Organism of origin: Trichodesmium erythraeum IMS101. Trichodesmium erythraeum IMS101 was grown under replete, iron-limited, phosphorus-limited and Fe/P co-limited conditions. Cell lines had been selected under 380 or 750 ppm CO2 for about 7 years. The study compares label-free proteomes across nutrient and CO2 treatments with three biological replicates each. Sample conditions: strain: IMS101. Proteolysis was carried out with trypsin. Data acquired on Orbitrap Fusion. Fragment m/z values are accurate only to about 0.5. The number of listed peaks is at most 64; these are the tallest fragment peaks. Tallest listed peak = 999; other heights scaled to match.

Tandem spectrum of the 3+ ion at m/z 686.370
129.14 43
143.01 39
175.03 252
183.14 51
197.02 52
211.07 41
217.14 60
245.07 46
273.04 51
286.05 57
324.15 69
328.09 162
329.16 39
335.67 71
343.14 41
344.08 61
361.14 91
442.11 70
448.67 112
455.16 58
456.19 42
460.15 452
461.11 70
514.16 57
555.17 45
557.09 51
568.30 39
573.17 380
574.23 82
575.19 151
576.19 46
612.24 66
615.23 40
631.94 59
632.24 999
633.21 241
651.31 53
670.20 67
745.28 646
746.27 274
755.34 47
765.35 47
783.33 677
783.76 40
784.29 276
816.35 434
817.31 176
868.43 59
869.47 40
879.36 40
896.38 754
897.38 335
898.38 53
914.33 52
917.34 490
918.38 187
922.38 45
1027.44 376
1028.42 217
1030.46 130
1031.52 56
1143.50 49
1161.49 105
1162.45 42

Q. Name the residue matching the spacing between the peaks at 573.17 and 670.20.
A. For a gap of 97.03, the match is proline (P), with residue mass 97.05.

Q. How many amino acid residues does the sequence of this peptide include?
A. Residues: 19.

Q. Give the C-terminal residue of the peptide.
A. R, that is, arginine.

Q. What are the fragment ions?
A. y1 +R (175.03), y3 +AD (361.14), y5 +DV (575.19), y6 +G (632.24), y7 +L (745.28), y8 +A (816.35), y9 +T (917.34), y10 +L (1030.46), y11 +M (1161.49), b5 (573.17), b6 +P (670.20), b6²⁺ (335.67), b7 +I (783.33), b8 +I (896.38), b8²⁺ (448.67), b9 +M (1027.44), b9²⁺ (514.16), y2-NH3 (273.04), y3-H2O (343.14), y3-NH3 (344.08), y5-H2O (557.09), y6-NH3 (615.23), y11-H2O (1143.50), b3-NH3 (328.09), b5-H2O (555.17), b7-H2O (765.35), b8-NH3 (879.36), b11-H2O²⁺ (612.24), a7 (755.34), a8 (868.43), y4 or b4 (460.15), b5 isotope (574.23), y5 isotope (576.19), y6 isotope (633.21), y7 isotope (746.27), y8 isotope (817.31), b8 isotope (897.38), y9 isotope (918.38), b9 isotope (1028.42), y10 isotope (1031.52), y11 isotope (1162.45)

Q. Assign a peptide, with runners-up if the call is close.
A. KESDIPIIMLTALGDVADR (99%)

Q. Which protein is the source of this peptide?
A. Probable transcriptional regulator ycf27 (Tery_0954, Q117I0), residues 73 to 91.

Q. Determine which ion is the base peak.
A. Assignment for m/z 632.24: y6, i.e. the last 6 residues (GDVADR), charge 1+.